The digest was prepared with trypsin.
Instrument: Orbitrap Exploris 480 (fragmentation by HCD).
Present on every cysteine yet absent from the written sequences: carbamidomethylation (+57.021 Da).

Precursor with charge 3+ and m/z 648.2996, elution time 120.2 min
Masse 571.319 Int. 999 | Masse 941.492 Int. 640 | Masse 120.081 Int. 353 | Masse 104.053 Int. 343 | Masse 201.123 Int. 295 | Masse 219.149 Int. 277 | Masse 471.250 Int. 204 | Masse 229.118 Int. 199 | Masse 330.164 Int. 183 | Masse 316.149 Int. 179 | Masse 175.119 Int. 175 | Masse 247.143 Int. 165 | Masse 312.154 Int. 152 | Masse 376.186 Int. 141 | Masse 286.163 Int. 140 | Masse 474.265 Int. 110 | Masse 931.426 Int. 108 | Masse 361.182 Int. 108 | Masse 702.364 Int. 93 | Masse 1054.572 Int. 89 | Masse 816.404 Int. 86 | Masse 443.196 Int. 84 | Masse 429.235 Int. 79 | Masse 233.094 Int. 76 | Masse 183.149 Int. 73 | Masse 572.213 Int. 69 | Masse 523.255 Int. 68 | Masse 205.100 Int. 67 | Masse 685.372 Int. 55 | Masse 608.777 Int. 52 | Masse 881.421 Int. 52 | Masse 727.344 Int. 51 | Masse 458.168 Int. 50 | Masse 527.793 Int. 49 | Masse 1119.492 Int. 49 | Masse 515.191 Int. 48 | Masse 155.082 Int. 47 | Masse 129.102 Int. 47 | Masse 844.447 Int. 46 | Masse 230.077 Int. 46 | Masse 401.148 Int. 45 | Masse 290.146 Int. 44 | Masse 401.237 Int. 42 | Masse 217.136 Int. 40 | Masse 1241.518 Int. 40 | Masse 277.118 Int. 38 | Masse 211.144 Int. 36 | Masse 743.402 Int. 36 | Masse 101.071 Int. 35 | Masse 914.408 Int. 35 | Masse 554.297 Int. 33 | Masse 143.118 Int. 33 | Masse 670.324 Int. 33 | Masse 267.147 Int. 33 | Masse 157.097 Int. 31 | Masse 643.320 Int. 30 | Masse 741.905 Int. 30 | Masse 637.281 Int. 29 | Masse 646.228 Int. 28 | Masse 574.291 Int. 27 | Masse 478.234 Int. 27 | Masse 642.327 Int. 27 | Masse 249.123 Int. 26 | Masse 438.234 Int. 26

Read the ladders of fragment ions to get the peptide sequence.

The precursor m/z of 648.2996 at charge 3+ translates to a neutral mass of 1941.877 Da.

The y ions, taken from the C-terminus, build up from water plus a proton (19.018):
y1 175.119: +156.101 = R
y2 290.146: +115.027 = D
y3 361.182: +71.036 = A
y4 474.265: +113.083 = L/I
y5 571.319: +97.054 = P
y6 702.364: +131.045 = M
y7 816.404: +114.040 = N
y8 931.426: +115.022 = D
y10 1119.492: +188.066 = perhaps G + M, or S + T (order unknown)
Delta (MH+ - last y): 823.39 = a gap, left open

The b series is read from the N-terminus and starts from a proton (1.007):
b2 247.143: +246.136 = perhaps F + V (order unknown)
b3 376.186: +129.043 = E
b4 523.255: +147.069 = F
b5 670.324: +147.069 = F
b6 727.344: +57.020 = G
b8 881.421: +154.077 = perhaps G + P (order unknown)
b(n) 1241.518: +360.097 = a gap, left open

Given the precursor mass, the b ion at 727.344 and the y ion at 1119.492 break bonds that are 97.06 apart: P
Given the precursor mass, the b ion at 881.421 and the y ion at 1119.492 break bonds that are 57.02 apart: G
Given the precursor mass, the b ion at 881.421 and the y ion at 931.426 break bonds that are 131.04 apart: M

What the steps support is {246.136}EFFGPGMDNMPLADR; they leave the rest open. L is written for L/I.

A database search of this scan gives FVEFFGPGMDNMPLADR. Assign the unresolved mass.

246.136 Da is FV, whose residues add up to 246.137.
Calculated mass 1941.875 Da; observed 1941.877 Da.

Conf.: 0.99
Ion assignments:
* 175.119 = y1
* 290.146 = y2
* 361.182 = y3
* 474.265 = y4
* 571.319 = y5
* 286.163 = y5 2+
* 702.364 = y6
* 816.404 = y7
* 931.426 = y8
* 1119.492 = y10
* 608.777 = y11 2+
* 637.281 = y12 2+
* 247.143 = b2
* 376.186 = b3
* 523.255 = b4
* 670.324 = b5
* 727.344 = b6
* 881.421 = b8
* 1241.518 = b11
* 554.297 = y5-NH3
* 914.408 = y8-NH3
* 219.149 = a2
* 642.327 = a5
* 155.082 = internal GP
* 183.149 = internal PL-CO
* 211.144 = internal PL
* 230.077 = internal DN
* 249.123 = internal EF-CO
* 277.118 = internal EF
* 401.148 = internal PGMD
* 458.168 = internal DNMP
* 515.191 = internal PGMDN
* 646.228 = internal PGMDNM
* 104.053 = Imm-M
* 120.081 = Imm-F
Probably co-isolated: DLTMLSDILPTGFHGAVR/3 at m/z 648.34, with b2 229.118, b3 330.164, b5 574.291, y8 844.447, y9 941.492, y10 1054.572